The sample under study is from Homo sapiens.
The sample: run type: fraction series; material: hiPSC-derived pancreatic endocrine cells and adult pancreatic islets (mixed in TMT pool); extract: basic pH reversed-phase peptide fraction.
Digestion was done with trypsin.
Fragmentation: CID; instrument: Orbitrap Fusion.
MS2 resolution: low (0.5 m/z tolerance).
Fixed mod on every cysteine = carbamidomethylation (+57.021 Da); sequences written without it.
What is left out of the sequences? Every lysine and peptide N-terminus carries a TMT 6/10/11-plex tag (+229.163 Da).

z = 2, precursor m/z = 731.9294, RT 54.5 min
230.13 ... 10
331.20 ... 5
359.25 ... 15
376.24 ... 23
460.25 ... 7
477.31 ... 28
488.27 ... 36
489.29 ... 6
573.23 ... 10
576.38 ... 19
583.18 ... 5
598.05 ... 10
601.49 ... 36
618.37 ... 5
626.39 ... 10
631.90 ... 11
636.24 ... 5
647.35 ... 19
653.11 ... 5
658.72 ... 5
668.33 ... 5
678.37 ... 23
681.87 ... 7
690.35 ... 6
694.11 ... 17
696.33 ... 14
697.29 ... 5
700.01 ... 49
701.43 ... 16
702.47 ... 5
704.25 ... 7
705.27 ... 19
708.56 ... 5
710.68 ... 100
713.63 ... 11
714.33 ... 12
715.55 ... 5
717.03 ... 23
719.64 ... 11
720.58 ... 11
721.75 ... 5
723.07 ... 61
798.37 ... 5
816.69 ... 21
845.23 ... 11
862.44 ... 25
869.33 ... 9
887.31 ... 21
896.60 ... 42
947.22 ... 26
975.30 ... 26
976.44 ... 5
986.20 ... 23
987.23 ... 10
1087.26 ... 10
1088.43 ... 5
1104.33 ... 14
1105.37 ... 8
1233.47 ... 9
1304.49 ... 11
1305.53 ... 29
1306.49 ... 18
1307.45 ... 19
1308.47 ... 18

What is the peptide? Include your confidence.
EEIQSAVTK, 0.99

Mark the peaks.
a1+ 331.20
b1+ or y1-NH3+ 359.25
y1+ 376.24
y2+ 477.31
b2+ 488.27
b2+ M+1 489.29
a3+ 573.23
y3+ 576.38
b3-H2O+ 583.18
b3+ 601.49
y4+ 647.35
precursor-H2O++ 723.07
b5-H2O+ 798.37
y6+ 862.44
b6-H2O+ 869.33
b6+ 887.31